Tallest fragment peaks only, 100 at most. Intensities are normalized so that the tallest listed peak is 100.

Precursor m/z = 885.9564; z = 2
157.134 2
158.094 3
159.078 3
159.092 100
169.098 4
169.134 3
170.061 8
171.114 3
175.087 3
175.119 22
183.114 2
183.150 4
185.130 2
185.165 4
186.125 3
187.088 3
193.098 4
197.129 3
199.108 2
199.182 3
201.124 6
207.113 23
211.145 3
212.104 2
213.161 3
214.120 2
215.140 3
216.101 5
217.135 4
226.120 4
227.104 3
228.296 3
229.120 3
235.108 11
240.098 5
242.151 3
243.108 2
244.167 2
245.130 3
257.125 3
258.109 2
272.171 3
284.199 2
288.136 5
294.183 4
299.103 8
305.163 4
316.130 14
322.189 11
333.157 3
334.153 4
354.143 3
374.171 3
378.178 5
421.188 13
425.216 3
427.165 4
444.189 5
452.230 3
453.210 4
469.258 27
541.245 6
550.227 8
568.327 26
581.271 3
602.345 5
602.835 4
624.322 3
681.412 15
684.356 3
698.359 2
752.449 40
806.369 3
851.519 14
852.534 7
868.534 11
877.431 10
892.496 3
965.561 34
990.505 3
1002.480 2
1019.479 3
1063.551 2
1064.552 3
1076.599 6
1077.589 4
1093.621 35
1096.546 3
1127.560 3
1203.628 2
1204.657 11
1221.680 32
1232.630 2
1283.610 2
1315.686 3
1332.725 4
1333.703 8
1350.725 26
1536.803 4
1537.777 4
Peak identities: AI-CO internal 157.134, y1-NH3 158.094, Imm-W 159.092, VA internal 171.114, y1 175.119, AI internal 185.130, IV-CO internal 185.165, NV-CO internal 186.125, a2 207.113, IV internal 213.161, NV internal 214.120, b2 235.108, EQ-H2O internal 240.098, QN internal 243.108, QQ internal 257.125, EQ internal 258.109, VAI internal 284.199, WE-CO internal 288.136, y2-NH3 305.163, WE internal 316.130, y2 322.189, b3 421.188, WEQ internal 444.189, y3-NH3 452.230, y3 469.258, b4 550.227, y4 568.327, y10-NH3 2+ 602.835, y5 681.412, y6 752.449, y7 851.519, y8 965.561, y9-NH3 1076.599, y9 1093.621, y10-NH3 1204.657, y10 1221.680, y11-NH3 1333.703, y11 1350.725, y12 1536.803
Sequence: SFWEQQNVAIVFFR
Confidence in the match: 99%
Modified residues: none
Molecular formula: C85H119N21O21
Share of listed intensity explained: 70%
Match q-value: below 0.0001
Protein match: Prostamide/prostaglandin F synthase (A0A8R2HLT8)
Residues: 26-39
Neutral mass: 1769.898 Da
Order not shown by the fragments: S1-F2

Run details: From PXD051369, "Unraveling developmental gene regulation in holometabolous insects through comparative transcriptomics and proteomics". In terms of species, the sample is from Bombyx mori. Sample details: material: whole animal; time: pupa, day 3 post-pupation; stage: pupa. Enzyme used for proteolysis: trypsin. Instrument: Orbitrap Exploris 480, HCD.